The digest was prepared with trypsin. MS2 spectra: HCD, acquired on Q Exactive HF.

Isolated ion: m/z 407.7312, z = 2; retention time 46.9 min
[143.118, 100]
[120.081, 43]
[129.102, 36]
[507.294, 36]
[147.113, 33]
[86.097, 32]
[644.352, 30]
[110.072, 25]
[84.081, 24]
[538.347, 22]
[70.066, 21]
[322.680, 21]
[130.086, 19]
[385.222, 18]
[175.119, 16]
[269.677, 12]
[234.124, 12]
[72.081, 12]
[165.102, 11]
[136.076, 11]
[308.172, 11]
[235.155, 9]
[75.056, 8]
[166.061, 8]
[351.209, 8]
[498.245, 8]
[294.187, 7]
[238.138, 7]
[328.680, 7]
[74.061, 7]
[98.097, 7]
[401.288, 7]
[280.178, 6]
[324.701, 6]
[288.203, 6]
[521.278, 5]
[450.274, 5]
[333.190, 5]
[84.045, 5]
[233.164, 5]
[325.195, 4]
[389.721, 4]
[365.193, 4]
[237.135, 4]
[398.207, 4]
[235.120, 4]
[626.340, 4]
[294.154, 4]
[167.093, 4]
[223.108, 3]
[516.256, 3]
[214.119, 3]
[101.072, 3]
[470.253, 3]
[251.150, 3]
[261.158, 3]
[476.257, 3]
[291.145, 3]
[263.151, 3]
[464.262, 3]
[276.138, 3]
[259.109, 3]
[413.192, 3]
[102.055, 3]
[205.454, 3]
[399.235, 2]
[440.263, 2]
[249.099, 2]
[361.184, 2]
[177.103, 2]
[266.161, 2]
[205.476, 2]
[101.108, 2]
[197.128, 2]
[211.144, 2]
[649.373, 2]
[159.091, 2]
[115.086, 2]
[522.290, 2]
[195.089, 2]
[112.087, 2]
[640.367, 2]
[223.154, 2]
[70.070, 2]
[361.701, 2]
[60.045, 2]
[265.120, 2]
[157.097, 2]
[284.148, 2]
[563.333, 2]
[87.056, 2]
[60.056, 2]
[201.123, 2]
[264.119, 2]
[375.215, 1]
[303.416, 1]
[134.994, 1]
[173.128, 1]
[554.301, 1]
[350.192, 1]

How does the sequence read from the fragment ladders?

Precursor m/z 407.7312 at 2+ works out to 813.448 Da neutral mass.

We read the y series from the C-terminus, starting from water plus a proton (19.018):
y1 147.113: +128.095 = K
y? 450.274: +303.161 = a gap that may be F + R (this step gives no order)
y? 507.294: +57.020 = G
y? 644.352: +137.058 = H
Beyond the last y ion, up to the whole peptide (MH+): 170.10 = L/I with the terminal +57.02

b ions in order from the N-terminus, measured from a proton (1.007):
b? 308.172: +307.165 = an open gap
b? 365.193: +57.021 = G
b? 464.262: +99.069 = V
Step from the last b ion to MH+ less water: 332.18 = an open gap

Between the cleavages of b 464.262 and y 147.113, by the precursor mass: 204.09 = a gap that may be F + G (this step gives no order)

Reading, N- to C-terminus: (+57.02)-LHGV[gap 204.09]K (unresolved stretches are given as masses). Any L could be I.

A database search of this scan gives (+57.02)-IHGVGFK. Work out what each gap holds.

The gap of 204.09 is GF, calculated 204.090.
Total: 813.450 Da calculated, 813.448 Da from the precursor.

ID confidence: 0.90
Assignments: 72.081 [immonium V] | 84.081 [immonium K-NH3] | 86.097 [immonium L/I] | 101.108 [immonium K] | 110.072 [immonium H] | 120.081 [immonium F] | 129.102 [y1-H2O] | 130.086 [y1-NH3] | 143.118 [a1] | 147.113 [y1] | 157.097 [int(GV)] | 167.093 [int(HG-CO)] | 195.089 [int(HG)] | 214.119 [int(GVG)] | 280.178 [a2] | 294.154 [int(HGV)] | 308.172 [b2] | 322.680 [y6++] | 333.190 [y3-H2O] | 365.193 [b3] | 450.274 [y4] | 464.262 [b4] | 507.294 [y5] | 644.352 [y6]